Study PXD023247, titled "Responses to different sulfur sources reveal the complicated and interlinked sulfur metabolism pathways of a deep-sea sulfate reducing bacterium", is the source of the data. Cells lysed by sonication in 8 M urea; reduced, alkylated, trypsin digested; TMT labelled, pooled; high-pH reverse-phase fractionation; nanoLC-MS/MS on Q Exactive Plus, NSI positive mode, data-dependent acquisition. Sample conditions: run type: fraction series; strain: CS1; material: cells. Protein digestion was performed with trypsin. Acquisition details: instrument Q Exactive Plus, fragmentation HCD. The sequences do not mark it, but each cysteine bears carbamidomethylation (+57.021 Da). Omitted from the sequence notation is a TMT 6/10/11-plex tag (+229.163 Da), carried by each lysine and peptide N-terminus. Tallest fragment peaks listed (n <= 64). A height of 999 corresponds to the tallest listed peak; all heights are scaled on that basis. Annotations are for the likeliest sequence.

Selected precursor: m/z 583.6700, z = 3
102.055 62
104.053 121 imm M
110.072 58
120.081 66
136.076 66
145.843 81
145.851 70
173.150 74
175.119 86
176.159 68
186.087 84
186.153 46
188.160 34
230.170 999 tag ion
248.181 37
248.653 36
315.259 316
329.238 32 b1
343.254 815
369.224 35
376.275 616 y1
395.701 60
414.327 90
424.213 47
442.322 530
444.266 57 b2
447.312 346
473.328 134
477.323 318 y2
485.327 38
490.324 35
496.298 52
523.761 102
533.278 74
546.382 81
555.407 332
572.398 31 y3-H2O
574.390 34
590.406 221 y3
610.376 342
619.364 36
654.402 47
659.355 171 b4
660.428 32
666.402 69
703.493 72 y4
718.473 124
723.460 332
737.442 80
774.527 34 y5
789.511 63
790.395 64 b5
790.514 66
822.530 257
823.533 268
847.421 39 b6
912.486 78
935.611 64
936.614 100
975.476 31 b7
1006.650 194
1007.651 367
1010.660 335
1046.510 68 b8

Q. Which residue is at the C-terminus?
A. K, lysine.

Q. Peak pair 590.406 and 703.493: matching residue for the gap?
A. The two peaks differ by 113.087; this matches leucine or isoleucine (L/I), residue mass 113.084.

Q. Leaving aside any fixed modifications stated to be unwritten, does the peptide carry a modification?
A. Yes, it bears deamidation on N2.

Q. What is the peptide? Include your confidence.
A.
1. VN[Deamidated]NTMGQALLTK	0.95

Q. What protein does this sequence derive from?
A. Tryptophan synthase beta chain (trpB, A0ABX6NHZ3), residues 93 to 104.

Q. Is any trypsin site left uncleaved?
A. None.

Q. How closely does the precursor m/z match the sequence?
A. Theoretical m/z = 583.6709, thus error = -1.5 ppm.